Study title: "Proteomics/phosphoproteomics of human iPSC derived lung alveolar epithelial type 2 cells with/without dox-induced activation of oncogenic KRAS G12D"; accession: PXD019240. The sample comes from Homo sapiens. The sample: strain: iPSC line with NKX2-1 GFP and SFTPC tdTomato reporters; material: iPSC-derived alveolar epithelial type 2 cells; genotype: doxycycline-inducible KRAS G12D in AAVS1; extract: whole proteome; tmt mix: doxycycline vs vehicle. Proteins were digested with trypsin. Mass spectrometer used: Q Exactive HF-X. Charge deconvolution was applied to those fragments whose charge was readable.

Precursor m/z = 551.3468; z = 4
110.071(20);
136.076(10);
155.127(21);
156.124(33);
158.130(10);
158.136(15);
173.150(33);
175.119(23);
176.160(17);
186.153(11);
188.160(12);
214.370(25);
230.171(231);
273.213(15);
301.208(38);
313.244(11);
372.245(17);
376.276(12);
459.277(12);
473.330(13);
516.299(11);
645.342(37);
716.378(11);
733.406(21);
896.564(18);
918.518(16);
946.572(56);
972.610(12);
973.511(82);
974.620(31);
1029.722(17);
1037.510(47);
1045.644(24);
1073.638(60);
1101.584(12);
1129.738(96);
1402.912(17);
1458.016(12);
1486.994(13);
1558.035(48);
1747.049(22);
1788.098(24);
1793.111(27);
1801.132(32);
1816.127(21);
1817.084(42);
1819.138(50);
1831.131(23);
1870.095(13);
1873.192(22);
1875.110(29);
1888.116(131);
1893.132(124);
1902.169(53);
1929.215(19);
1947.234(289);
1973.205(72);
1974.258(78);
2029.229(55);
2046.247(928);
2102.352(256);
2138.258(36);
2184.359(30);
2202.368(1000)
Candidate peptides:
  (+229.16)-AASGEAK(+229.16)PK(+229.16)AK(+100.02)K(+229.16) [0.35]
Measured neutral mass: 2201.358 Da
Assignments: 2202.368: p, 230.171: whole tag, 1129.738: y5, 1073.638: b7, 1902.169: y11, 1558.035: y7, 301.208: b1, 645.342: b5, 1045.644: a7, 1831.131: y10, 372.245: b2, 273.213: a1, 1486.994: y6, 376.276: y1, 459.277: b3, 516.299: b4, 716.378: b6